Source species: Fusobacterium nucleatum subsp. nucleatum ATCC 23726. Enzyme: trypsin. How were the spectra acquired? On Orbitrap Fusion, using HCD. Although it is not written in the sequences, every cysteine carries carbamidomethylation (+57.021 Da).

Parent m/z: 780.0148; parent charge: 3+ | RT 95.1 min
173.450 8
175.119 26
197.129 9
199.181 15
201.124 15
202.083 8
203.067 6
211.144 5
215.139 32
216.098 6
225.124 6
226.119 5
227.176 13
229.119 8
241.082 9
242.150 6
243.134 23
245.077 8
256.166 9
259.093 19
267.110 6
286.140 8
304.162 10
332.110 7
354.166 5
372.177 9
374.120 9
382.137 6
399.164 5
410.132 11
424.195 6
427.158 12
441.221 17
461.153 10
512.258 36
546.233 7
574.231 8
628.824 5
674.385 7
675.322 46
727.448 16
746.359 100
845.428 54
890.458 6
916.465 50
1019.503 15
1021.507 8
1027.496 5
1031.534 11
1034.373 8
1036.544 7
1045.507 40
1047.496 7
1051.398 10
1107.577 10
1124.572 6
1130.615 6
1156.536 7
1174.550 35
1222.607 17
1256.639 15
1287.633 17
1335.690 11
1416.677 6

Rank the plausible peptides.
AGSNNFSDEELEEAVAYAHER (very strong)

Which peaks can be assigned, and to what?
175.119: y1 | 202.083: int(SN) | 203.067: int(SD) | 215.139: int(EL-CO) | 216.098: b3 | 225.124: int(EL-H2O) | 241.082: int(EE-H2O) | 242.150: int(AVA) | 243.134: int(EL) | 245.077: int(DE) | 259.093: int(EE) | 267.110: int(HE) | 304.162: y2 | 332.110: int(SDE) | 354.166: int(EEL-H2O) | 372.177: int(EEL) | 374.120: int(DEE) | 424.195: y3-NH3 | 427.158: b5-NH3 | 441.221: y3 | 461.153: int(SDEE) | 512.258: y4 | 574.231: b6-NH3 | 675.322: y5 | 746.359: y6 | 845.428: y7 | 916.465: y8 | 1027.496: y9-H2O | 1034.373: b10-NH3 | 1045.507: y9 | 1051.398: b10 | 1156.536: y10-H2O | 1174.550: y10 | 1287.633: y11 | 1416.677: y12

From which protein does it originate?
Peptidase, U32 family (yegQ, D5RCV1), residues 41 to 61.

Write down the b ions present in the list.
b3 and b10.

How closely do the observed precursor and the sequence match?
m/z calculated: 780.0121. Resulting error: +3.4 ppm.

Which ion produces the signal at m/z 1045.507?
What appears at m/z 1045.507 is y9, namely the last 9 residues (EAVAYAHER), charge 1+.